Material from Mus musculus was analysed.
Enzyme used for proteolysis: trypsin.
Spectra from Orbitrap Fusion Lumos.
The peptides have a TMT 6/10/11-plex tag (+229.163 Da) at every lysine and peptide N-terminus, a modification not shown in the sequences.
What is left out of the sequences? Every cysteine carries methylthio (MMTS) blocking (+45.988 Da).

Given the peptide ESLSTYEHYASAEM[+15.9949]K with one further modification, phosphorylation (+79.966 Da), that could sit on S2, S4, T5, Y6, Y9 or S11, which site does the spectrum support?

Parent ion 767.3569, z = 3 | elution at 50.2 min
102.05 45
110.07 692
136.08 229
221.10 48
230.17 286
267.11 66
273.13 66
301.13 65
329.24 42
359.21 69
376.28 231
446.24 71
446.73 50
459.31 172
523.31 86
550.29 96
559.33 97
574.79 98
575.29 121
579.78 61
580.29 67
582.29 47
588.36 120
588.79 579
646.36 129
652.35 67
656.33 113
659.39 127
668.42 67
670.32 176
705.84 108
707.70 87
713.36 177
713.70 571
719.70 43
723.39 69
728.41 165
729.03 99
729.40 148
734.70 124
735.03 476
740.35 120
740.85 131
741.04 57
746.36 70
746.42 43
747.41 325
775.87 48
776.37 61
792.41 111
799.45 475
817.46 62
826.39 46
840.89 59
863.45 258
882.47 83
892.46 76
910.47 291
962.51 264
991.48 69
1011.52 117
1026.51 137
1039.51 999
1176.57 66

The signal assigned to b9++ at 670.32 and b10++ at 705.84 is compatible with S11 and not with Y9. The ions b8++ at 588.79, b6 at 910.47 and b7 at 1039.51 fit S11 and not Y6. On the basis of b8++ at 588.79, b5 at 747.41 and b7 at 1039.51, the site that fits is S11, not T5. The modification sits at S11, so the peptide is ESLSTYEHYAS[+79.9663]AEM[+15.9949]K.

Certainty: 99%
Peak annotations: 102.05: Imm-E, 110.07: Imm-H, 136.08: Imm-Y, 230.17: cleaved tag, 267.11: internal EH, 273.13: internal HY-CO, 301.13: internal HY, 359.21: b1, 376.28: y1, 446.24: b2, 459.31: y2-CH4SO, 523.31: y2, 559.33: b3, 579.78: b8-H2O++, 580.29: b8-H2O++ isotope, 582.29: y8-H3PO4++, 588.36: y3-CH4SO, 588.79: b8++, 646.36: b4, 652.35: y3, 659.39: y4-CH4SO, 670.32: b9++, 705.84: b10++, 723.39: y4, 729.40: b5-H2O, 734.70: precursor-H3PO4+++, 740.35: b11-H3PO4++, 740.85: b11-H3PO4++ isotope, 747.41: b5, 775.87: b12-H3PO4++, 776.37: b12-H3PO4++ isotope, 792.41: y5-H3PO4, 826.39: y5-CH4SO, 863.45: y6-H3PO4, 882.47: a6, 892.46: b6-H2O, 910.47: b6, 1011.52: a7, 1026.51: y7-H3PO4, 1039.51: b7, 1176.57: b8